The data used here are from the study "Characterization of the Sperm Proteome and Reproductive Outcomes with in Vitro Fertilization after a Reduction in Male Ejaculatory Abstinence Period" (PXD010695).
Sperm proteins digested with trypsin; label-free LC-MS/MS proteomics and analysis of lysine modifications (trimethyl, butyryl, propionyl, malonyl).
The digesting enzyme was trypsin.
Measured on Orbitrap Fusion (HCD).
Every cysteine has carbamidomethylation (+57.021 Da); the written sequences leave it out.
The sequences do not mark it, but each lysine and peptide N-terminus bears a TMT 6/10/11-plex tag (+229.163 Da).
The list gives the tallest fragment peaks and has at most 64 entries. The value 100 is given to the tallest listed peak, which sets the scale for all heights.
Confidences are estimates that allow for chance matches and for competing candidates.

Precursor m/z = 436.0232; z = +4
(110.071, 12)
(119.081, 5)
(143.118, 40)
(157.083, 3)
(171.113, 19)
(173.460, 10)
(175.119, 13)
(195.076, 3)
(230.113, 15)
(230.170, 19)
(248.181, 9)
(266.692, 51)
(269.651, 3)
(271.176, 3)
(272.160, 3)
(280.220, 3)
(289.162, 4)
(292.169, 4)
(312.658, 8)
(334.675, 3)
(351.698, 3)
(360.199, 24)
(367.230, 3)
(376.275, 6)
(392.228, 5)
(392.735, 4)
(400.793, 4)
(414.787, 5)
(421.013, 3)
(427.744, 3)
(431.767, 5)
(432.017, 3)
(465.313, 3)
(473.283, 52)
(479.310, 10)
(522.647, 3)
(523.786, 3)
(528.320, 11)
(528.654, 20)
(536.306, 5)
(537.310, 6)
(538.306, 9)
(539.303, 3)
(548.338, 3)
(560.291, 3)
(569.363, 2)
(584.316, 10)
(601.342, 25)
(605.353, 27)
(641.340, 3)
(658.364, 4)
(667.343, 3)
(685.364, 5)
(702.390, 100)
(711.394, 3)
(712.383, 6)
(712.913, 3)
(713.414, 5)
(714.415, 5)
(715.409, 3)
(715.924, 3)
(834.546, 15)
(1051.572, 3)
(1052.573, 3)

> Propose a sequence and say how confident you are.
1) KQIEHDKR (95%)

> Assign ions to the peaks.
175.12: y(1), 266.69: y(2)^2, 392.74: y(4)^2, 414.79: b(3)^2, 479.31: b(4)^2, 605.35: b(6)^2, 431.77: precursor-NH3^4, 110.07: imm(H), 230.17: intact tag, 432.02: precursor-NH3^4+i